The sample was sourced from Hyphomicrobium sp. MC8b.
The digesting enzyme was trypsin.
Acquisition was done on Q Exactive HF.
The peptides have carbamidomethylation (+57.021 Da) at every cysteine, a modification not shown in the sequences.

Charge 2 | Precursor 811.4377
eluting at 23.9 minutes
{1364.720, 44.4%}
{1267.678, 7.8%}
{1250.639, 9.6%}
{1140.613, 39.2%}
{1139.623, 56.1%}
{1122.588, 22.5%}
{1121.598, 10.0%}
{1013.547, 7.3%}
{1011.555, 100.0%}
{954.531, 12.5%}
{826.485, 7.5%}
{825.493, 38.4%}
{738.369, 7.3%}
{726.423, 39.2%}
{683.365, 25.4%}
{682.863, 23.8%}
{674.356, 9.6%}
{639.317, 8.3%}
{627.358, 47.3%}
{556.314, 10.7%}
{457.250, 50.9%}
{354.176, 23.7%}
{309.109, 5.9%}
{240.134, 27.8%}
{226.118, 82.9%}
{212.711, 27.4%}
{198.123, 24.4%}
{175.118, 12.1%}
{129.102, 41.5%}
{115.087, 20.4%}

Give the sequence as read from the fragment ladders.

The precursor sits at m/z 811.4377 with charge 2+, so the neutral mass is 1620.861 Da.

Starting from water plus a proton (19.018), the y series reads from the C-terminus:
y1 175.118: +156.100 = R
y? 457.250: +282.132 = an unresolved gap
y? 556.314: +99.064 = V
y? 627.358: +71.044 = A
y? 726.423: +99.065 = V
y? 825.493: +99.070 = V
y? 954.531: +129.038 = E
y? 1011.555: +57.024 = G
y? 1139.623: +128.068 = Q
y? 1267.678: +128.055 = Q
y? 1364.720: +97.042 = P
From the final y ion to the whole peptide (MH+): 257.15 = a gap that fits E + K, or R + T (order open)

What the steps support is (257.15 Da)PQQGEVVAV(282.132 Da)R; they leave the rest open.

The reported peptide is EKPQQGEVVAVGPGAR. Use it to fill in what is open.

257.15: EK, 257.138 by calculation
282.132: GPGA, 282.133 by calculation
Peptide mass: 1620.858 Da (calculated).

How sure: 0.99
Peak labels:
  175.118 y1+
  198.123 PQ-CO internal
  226.118 PQ internal
  240.134 b2-H2O+
  354.176 PQQ internal
  457.250 y5+
  556.314 y6+
  627.358 y7+
  674.356 y14-NH3++
  682.863 y14++
  683.365 y14++ iso1
  726.423 y8+
  825.493 y9+
  954.531 y10+
  1011.555 y11+
  1121.598 y12-H2O+
  1122.588 y12-NH3+
  1139.623 y12+
  1250.639 y13-NH3+
  1267.678 y13+
  1364.720 y14+